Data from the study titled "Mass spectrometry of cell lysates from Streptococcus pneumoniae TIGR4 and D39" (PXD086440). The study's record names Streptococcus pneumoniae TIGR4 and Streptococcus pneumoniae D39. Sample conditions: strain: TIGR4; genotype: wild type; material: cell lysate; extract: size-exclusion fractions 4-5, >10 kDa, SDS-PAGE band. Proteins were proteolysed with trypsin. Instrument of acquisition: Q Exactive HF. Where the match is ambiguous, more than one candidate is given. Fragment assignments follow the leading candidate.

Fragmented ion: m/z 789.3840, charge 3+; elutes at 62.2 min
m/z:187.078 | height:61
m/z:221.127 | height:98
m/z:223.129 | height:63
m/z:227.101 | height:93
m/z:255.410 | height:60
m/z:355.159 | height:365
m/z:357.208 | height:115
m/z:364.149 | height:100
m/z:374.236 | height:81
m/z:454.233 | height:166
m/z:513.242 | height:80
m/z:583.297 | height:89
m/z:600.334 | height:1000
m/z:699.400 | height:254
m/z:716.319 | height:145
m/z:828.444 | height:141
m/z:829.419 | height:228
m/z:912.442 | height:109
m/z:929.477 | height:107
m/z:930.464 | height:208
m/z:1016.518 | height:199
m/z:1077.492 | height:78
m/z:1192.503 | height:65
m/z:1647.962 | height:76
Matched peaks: 374.236 is y(3), 600.334 is y(5), 699.400 is y(6), 828.444 is y(7), 929.477 is y(8), 1016.518 is y(9), 716.319 is b(7), 829.419 is b(8), 930.464 is b(9), 357.208 is y(3)-NH3, 912.442 is b(9)-H2O, 227.101 is internal PE, 355.159 is internal PEQ, 364.149 is internal TFD
Best candidate: TKENGGEITFDSASTEVPEQVK
Confidence in the match: 90%
Other candidates: none in contention
PTMs: none | Formula: C100H160N26O40 | Error: +0.7 ppm | Explained intensity: 79% | Backbone bonds with an ion: 9 of 21 | Organism: Streptococcus pneumoniae | Measured neutral mass: 2365.130 Da | Order taken from the database: T1-E7, F10-A13, P18-E19, Q20-K22